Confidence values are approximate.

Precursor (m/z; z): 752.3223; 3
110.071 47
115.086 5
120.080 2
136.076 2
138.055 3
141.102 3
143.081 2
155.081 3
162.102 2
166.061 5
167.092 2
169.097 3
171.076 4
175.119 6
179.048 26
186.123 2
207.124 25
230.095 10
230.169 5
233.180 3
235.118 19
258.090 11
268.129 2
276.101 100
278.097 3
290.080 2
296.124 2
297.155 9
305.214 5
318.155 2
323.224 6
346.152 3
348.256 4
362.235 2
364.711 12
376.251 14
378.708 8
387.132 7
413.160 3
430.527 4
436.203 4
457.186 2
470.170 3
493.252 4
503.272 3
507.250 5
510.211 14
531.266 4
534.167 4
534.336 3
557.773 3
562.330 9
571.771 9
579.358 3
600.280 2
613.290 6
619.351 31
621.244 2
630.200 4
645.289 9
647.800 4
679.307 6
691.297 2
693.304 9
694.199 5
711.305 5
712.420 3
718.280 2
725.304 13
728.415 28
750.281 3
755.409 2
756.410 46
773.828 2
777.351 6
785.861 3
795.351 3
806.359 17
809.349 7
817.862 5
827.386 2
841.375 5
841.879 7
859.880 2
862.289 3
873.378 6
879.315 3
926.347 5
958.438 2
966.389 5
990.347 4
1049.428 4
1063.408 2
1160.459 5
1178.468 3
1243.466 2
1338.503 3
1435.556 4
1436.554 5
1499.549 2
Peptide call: [TMTpro]-AWGHPC[Carbamidomethyl]EM[Oxidation]C[Carbamidomethyl]PAQPHPC[Carbamidomethyl]
Posterior probability: 0.99
Also possible: none
Theoretical neutral mass: 2253.9501 Da | Precursor error: -2.2 ppm | Share of listed intensity explained: 71% | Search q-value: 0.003 | Neutral mass: 2253.945 Da
Peak assignments: 110.071 immonium H, 141.102 int. PA-CO, 169.097 int. PA, 179.048 y1, 207.124 int. HP-CO, 235.118 int. HP, 258.090 y2-H2O, 276.101 y2, 290.080 int. C[Carbamidomethyl]E, 297.155 int. PAQ, 305.214 tag ion, 348.256 a1, 376.251 b1, 378.708 b4^2, 387.132 int. PC[Carbamidomethyl]E, 413.160 y3, 457.186 int. C[Carbamidomethyl]PAQ, 507.250 b6^2, 510.211 y4, 531.266 int. PAQPH, 534.167 int. PC[Carbamidomethyl]EM[Oxidation], 534.336 a2, 562.330 b2, 571.771 b7^2, 619.351 b3, 621.244 y5-NH3, 645.289 b8^2, 694.199 int. PC[Carbamidomethyl]EM[Oxidation]C[Carbamidomethyl], 718.280 y12-CH4SO^2, 725.304 b9^2, 728.415 a4, 750.281 y12^2, 756.410 b4, 773.828 b10^2, 806.359 y7, 809.349 b11^2, 873.378 b12^2, 966.389 y8, 1049.428 y9-CH4SO, 1178.468 y10-CH4SO, 1338.503 y11-CH4SO, 1435.556 y12-CH4SO, 1436.554 y12-CH4SO isotope, 1499.549 y12

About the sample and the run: The sample analysed here came from Homo sapiens. Proteins were subjected to digestion with trypsin. MS2 spectra: HCD, acquired on Orbitrap Exploris 480.